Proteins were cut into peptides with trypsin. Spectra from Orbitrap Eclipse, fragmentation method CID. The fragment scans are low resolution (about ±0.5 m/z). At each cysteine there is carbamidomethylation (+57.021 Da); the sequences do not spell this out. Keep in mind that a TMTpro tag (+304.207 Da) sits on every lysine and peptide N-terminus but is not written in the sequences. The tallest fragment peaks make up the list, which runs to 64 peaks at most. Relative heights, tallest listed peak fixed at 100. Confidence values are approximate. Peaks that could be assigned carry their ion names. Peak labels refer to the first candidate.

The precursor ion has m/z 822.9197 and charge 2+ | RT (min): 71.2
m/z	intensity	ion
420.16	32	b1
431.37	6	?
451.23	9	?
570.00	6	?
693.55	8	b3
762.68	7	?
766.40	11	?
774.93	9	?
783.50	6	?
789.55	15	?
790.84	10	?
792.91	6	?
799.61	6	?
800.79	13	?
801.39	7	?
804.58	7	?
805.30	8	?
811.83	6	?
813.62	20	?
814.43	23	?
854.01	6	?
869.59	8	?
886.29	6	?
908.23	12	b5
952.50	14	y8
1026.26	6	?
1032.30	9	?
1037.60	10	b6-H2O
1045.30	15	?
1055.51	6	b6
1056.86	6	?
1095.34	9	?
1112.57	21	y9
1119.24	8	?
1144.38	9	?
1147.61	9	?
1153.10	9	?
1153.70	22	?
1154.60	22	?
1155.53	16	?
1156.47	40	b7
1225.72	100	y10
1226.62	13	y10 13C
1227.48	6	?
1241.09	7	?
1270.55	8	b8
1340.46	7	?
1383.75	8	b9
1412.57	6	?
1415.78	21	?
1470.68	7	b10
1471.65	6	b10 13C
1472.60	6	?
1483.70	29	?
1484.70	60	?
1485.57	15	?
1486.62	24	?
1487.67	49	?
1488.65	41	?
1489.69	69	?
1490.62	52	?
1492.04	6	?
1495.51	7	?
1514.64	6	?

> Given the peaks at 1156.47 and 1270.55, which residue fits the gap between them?
The peaks are 114.08 apart, matching asparagine (N) with residue mass 114.04.

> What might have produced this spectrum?
DICQSFTNLSR
Reliability: 99%

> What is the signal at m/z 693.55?
The ion at m/z 693.55 is b3, corresponding to the first 3 residues (DIC), charge 1+.

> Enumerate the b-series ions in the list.
b1, b3, b5, b6, b7, b8, b9 and b10.

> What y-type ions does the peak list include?
y8, y9 and y10.